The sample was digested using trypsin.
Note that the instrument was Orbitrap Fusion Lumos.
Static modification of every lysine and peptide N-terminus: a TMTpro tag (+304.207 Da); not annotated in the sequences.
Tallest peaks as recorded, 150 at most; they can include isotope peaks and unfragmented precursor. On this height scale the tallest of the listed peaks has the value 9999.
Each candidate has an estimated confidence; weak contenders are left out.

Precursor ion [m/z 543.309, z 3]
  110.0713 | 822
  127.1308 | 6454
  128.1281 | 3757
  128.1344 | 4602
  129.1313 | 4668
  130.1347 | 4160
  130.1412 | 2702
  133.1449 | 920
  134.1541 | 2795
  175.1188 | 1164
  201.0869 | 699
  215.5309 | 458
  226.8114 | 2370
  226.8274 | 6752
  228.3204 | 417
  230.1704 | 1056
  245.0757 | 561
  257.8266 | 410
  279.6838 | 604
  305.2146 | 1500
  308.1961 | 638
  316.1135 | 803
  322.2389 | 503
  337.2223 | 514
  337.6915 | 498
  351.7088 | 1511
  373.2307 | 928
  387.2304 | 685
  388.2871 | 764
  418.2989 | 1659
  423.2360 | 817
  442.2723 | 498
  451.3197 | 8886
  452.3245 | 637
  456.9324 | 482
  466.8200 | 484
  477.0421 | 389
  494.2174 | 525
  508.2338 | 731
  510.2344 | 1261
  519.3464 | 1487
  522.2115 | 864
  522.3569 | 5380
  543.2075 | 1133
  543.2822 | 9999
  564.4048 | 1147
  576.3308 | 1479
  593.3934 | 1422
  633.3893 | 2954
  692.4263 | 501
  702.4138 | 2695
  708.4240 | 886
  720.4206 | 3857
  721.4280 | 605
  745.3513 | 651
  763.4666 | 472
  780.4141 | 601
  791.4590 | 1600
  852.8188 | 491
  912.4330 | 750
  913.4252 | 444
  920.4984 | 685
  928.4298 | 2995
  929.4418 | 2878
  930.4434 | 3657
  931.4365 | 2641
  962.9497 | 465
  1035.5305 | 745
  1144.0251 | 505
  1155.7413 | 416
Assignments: 451.3197 y1 | 127.1308 reporter | 522.3569 y2 | 129.1313 reporter | 128.1344 reporter | 130.1347 reporter | 720.4206 b5 | 128.1281 reporter | 633.3893 b4 | 134.1541 reporter | 130.1412 reporter | 702.4138 b5-H2O | 418.2989 b1 | 791.4590 b6 | 305.2146 whole tag | 519.3464 b2 | 593.3934 y3 | 133.1449 reporter | 708.4240 y4 | 316.1135 AED internal | 1035.5305 b8 | 201.0869 AE internal | 920.4984 b7 | 452.3245 y1 isotope | 721.4280 b5 isotope | 245.0757 ED internal | 692.4263 a5 | 763.4666 a6
Peptide: LTGGSAEDAAK
Reliability: 0.99
Chemical formula: C57[13C]14H120N14[15N]4O24 | Share of listed intensity explained: 55% | Cleavages seen: 9 of 10